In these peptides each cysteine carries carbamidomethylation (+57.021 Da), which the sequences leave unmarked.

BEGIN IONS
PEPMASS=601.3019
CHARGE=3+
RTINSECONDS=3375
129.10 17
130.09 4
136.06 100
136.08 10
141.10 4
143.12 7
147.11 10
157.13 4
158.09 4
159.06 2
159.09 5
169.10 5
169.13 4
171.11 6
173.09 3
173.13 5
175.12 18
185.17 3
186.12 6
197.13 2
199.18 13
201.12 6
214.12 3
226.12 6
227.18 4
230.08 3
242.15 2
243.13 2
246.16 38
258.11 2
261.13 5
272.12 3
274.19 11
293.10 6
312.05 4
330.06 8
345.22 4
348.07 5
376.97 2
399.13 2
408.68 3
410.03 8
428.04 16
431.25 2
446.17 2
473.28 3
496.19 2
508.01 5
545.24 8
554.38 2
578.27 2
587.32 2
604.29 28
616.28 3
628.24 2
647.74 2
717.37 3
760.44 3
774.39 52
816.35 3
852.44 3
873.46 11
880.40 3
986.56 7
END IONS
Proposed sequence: EAPSM(+15.99)NVALVGLGWDAR (highly likely)
Bond coverage: 7 of 16 | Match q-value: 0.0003 | Neutral mass: 1800.884 Da | Order not shown by the fragments: E1-A8, G13-D15
Peak annotations: 774.39 -> y7 | 246.16 -> y2 | 604.29 -> y5 | 175.12 -> y1 | 873.46 -> y8 | 545.24 -> internal PSM(+15.99)NV | 159.09 -> immonium W | 158.09 -> y1-NH3 | 616.28 -> internal PSM(+15.99)NVA | 173.09 -> a2 | 816.35 -> b8 | 717.37 -> y6 | 446.17 -> internal PSM(+15.99)N | 628.24 -> b6-H2O

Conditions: The protein sample was treated with trypsin for digestion.